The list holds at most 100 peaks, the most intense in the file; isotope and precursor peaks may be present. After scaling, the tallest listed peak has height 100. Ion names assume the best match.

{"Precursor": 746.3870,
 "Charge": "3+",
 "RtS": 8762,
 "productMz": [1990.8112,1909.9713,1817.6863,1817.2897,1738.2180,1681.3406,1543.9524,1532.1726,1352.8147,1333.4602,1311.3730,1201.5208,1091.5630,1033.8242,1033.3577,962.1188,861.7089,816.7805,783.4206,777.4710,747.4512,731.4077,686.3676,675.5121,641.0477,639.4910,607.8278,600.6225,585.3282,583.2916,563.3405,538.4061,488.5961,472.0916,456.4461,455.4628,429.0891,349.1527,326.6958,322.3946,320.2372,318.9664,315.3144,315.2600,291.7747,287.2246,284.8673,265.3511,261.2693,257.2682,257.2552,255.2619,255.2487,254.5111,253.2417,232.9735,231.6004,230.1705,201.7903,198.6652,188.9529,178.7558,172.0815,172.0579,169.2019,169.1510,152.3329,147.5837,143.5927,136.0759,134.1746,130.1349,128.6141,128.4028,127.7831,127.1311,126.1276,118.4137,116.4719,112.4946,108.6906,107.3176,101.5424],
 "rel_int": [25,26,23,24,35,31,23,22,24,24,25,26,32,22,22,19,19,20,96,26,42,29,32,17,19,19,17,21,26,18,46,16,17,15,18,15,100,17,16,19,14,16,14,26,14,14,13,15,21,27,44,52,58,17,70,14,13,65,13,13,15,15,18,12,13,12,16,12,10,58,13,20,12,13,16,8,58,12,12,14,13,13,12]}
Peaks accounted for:
126.1276 tag reporter
127.1311 tag reporter
130.1349 tag reporter
136.0759 imm Y
230.1705 intact tag
315.2600 a1
563.3405 b3
686.3676 y6
783.4206 y7
1091.5630 b8
Possible peptides:
1. [+229.1629]-IGYLENDGYSLPPPSMVR - low

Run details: In terms of species, the sample is from Cyprinodon variegatus. Conditions of this sample: run type: fraction series; material: liver; sex: male; TMT mix: 5 ethinyl estradiol 100 ng/L pools and 5 solvent control (DMSO) pools; time: 7 days exposure. The protein sample was treated with trypsin for digestion. Recorded on LTQ Orbitrap Elite.